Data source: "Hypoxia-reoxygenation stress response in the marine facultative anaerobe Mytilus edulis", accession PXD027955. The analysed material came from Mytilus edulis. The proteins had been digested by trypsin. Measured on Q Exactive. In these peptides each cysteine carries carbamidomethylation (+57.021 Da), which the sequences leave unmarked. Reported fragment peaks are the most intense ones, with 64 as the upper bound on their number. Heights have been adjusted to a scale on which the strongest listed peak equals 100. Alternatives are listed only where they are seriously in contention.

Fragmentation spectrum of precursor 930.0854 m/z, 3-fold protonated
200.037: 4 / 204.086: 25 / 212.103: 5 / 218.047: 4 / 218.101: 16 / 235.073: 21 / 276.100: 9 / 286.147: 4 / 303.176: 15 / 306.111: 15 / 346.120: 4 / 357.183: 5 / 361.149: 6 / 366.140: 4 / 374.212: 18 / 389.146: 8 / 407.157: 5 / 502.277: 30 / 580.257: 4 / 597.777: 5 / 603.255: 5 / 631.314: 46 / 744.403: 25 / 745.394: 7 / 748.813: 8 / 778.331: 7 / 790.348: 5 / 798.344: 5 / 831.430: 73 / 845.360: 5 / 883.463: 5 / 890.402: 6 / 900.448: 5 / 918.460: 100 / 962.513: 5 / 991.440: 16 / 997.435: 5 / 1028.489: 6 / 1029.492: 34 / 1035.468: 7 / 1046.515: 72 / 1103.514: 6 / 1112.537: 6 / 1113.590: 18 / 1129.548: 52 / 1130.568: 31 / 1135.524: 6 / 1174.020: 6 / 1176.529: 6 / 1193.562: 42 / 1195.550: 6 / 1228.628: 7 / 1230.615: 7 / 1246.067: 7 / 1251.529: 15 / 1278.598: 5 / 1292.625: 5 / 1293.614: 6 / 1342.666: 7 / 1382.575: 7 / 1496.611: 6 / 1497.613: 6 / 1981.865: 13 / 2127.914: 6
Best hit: SM(ox)ATLEEKESEMNVM(ox)QSSLEQAQR
Estimated probability: 0.99
Mods: oxidation on M2 and oxidation on M15
Calculated monoisotopic mass: 2787.2361 Da
Share of listed intensity explained: 72%
Bond coverage: 17 of 23
Source protein: RDX (MEDL_36806, A0A8S3T3C9)
Position in protein: 424-447
Precursor neutral mass: 2787.234 Da
Ion assignments: 235.073 b2, 276.100 internal M(ox)Q, 286.147 y2-NH3, 303.176 y2, 306.111 b3, 357.183 y3-NH3, 374.212 y3, 389.146 b4-H2O, 407.157 b4, 502.277 y4, 631.314 y5, 744.403 y6, 748.813 b13++, 778.331 b7, 798.344 b14++, 831.430 y7, 900.448 y8-H2O, 918.460 y8, 997.435 y17-NH3++, 1029.492 y9-NH3, 1035.468 b9, 1046.515 y9, 1129.548 y10-CH4SO, 1176.529 y10-NH3, 1193.562 y10, 1228.628 y11-CH4SO, 1251.529 b11, 1292.625 y11, 1342.666 y12-CH4SO, 1382.575 b12, 1496.611 b13, 1497.613 b13 isotope